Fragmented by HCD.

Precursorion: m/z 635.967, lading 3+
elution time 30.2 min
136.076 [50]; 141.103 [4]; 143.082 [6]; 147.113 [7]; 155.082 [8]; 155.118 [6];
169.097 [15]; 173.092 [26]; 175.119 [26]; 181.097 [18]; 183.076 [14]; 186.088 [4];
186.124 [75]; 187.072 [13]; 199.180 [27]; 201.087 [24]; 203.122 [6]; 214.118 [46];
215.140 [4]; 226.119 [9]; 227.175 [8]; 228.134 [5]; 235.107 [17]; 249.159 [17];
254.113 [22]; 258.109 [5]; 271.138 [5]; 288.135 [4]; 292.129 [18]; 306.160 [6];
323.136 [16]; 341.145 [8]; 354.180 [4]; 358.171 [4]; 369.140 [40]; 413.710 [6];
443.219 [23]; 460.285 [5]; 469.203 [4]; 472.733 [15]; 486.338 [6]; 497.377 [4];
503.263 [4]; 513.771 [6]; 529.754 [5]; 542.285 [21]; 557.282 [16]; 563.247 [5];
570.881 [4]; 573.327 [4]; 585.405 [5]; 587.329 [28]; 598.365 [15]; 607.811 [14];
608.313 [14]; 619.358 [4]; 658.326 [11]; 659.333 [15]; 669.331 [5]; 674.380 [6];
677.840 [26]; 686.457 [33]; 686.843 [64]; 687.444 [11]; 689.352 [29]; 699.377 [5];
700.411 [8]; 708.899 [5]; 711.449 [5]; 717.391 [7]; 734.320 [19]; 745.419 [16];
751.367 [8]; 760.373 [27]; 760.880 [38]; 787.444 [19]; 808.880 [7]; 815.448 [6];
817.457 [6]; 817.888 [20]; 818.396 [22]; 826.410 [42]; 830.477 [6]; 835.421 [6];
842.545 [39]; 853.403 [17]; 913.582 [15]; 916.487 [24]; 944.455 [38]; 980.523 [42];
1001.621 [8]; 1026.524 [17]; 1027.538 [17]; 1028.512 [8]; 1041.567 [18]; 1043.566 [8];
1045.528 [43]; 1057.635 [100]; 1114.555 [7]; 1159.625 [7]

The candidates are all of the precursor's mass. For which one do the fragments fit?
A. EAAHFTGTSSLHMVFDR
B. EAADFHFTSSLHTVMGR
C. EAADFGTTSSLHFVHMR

C, namely EAADFGTTSSLHFVHMR.

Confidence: 99%
Ion assignments:
y12++ 686.843
y6 826.410
b4-H2O 369.140
y13++ isotope 760.880
y5 689.352
y13++ 760.373
y1 175.119
y12-H2O++ 677.840
a2 173.092
b2 201.087
y3 443.219
y14++ isotope 818.396
b3-H2O 254.113
y4 542.285
y14++ 817.888
y8 1026.524
y15++ 853.403
y9++ 557.282
y10++ isotope 608.313
b2-H2O 183.076
y10++ 607.811
y11++ 658.326
y13-H2O++ 751.367
y14-H2O++ 808.880
y8++ 513.771
y2 306.160
y6++ 413.710
int AAD 258.109